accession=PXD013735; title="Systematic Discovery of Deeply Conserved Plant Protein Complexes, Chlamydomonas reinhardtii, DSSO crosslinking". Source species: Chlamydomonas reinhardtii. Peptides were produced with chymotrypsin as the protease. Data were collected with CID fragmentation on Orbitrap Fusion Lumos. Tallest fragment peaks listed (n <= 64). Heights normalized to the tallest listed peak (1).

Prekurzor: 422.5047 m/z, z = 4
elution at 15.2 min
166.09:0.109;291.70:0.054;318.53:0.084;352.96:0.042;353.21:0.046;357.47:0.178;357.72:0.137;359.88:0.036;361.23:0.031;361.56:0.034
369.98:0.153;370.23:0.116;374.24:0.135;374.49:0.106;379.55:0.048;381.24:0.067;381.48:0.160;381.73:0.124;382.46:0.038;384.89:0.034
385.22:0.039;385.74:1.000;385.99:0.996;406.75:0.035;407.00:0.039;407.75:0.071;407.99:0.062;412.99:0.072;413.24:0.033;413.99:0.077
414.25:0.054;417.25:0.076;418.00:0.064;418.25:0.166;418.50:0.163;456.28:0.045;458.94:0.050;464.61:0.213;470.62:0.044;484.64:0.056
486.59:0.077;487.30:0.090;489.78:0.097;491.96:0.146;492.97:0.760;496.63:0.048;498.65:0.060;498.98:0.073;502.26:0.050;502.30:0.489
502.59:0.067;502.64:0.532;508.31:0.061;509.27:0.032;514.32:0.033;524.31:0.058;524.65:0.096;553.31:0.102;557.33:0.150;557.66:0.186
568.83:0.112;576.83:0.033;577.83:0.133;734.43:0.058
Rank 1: GRVIRSQRKGRGGIF, probable
Formula: C72H127N29O18
Precursor mass error: -1.0 ppm
Measured neutral mass: 1685.990 Da
Residues whose order the peaks leave open: G1-R2, I4-R5, S6-R8, G10-I14
Labelled peaks:
y1: 166.09
b5²⁺: 291.70
b8³⁺: 318.53
b9³⁺: 361.23
b9³⁺ iso1: 361.56
parent-H2O⁴⁺: 418.00
parent-NH3⁴⁺: 418.25
parent-NH3⁴⁺ iso1: 418.50
y12³⁺: 458.94
y13³⁺: 491.96
y10²⁺: 553.31
y7: 734.43